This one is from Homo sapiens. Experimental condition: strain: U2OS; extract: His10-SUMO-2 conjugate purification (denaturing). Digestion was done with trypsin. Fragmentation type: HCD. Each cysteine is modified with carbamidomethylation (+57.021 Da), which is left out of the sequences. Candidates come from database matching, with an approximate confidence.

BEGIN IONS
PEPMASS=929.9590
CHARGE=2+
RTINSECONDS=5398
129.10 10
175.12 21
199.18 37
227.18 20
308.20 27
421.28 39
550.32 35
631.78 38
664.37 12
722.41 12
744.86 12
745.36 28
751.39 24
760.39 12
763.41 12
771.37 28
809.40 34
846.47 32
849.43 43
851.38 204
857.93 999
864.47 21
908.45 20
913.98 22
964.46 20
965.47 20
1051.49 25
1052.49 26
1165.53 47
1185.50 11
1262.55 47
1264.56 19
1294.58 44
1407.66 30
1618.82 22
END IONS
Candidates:
1. [Carbamyl]-TPPLLENSLPQCYQR (0.99)
Molecular formula: C80H127N23O26S
Calculated monoisotopic mass: 1857.9043 Da
Mass error: -0.5 ppm
Residues whose order the peaks leave open: P3-L4, P10-Q14
Labelled peaks:
m/z 857.93: y14^2
m/z 851.38: y6
m/z 1165.53: y9
m/z 1294.58: y10
m/z 849.43: y14-NH3^2
m/z 421.28: int. PPLL
m/z 199.18: int. LL-CO
m/z 550.32: int. PPLLE
m/z 809.40: y13^2
m/z 1407.66: y11
m/z 308.20: int. PPL
m/z 1052.49: y8 iso1
m/z 1051.49: y8
m/z 175.12: y1
m/z 227.18: int. LL
m/z 964.46: y7
m/z 664.37: int. PPLLEN